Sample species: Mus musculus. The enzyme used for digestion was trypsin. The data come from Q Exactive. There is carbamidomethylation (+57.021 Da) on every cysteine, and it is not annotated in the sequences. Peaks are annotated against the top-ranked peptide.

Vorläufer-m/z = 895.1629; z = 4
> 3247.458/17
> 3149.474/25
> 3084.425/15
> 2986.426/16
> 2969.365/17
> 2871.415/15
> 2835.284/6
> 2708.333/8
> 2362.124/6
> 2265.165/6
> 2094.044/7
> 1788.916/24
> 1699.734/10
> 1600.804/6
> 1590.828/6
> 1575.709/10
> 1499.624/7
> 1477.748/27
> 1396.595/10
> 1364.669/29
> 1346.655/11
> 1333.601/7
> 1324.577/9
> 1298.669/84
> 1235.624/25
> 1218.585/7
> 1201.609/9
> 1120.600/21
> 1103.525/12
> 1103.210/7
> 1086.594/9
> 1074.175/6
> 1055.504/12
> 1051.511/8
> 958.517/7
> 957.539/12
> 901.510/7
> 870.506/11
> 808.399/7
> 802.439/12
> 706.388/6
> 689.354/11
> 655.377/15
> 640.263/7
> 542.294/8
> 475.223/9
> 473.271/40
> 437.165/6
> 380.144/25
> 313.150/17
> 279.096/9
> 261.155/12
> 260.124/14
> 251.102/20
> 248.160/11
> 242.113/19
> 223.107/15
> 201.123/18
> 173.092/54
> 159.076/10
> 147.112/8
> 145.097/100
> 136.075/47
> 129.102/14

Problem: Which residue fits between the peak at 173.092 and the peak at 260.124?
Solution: For a gap of 87.032, the match is serine (S), with residue mass 87.032.

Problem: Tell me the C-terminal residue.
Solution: That is lysine (K).

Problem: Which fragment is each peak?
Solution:
* 147.11 = y1
* 248.16 = y2
* 473.27 = y4
* 640.26 = y5
* 1055.50 = y9
* 1218.59 = y10
* 1333.60 = y11
* 1575.71 = y13
* 2362.12 = y21
* 2969.37 = y26
* 3084.43 = y27
* 3247.46 = y28
* 173.09 = b2
* 260.12 = b3
* 129.10 = y1-H2O
* 542.29 = y5-H3PO4
* 655.38 = y6-H3PO4
* 870.51 = y8-H3PO4
* 957.54 = y9-H3PO4
* 1120.60 = y10-H3PO4
* 1235.62 = y11-H3PO4
* 1364.67 = y12-H3PO4
* 1477.75 = y13-H3PO4
* 1590.83 = y14-H3PO4
* 2094.04 = y19-H3PO4
* 2708.33 = y25-H3PO4
* 2871.42 = y26-H3PO4
* 2986.43 = y27-H3PO4
* 3149.47 = y28-H3PO4
* 242.11 = b3-H2O
* 313.15 = b4-H2O
* 145.10 = a2
* 159.08 = internal AS
* 201.12 = internal SL
* 223.11 = internal YS-CO
* 251.10 = internal YS
* 279.10 = internal YD
* 437.17 = internal SAYD
* 136.08 = imm. Y

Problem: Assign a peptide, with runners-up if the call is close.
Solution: TASAYDYGYSHGLTDSSLLLEDYSSKLS[Phospho]PQTK
How sure: 0.99

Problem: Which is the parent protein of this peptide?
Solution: Myomesin-1 (Myom1, Q62234), residues 97 to 128.

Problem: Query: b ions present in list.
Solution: b2 and b3.

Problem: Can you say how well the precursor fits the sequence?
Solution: The error is +1.1 ppm, given a calculated m/z of 895.1619.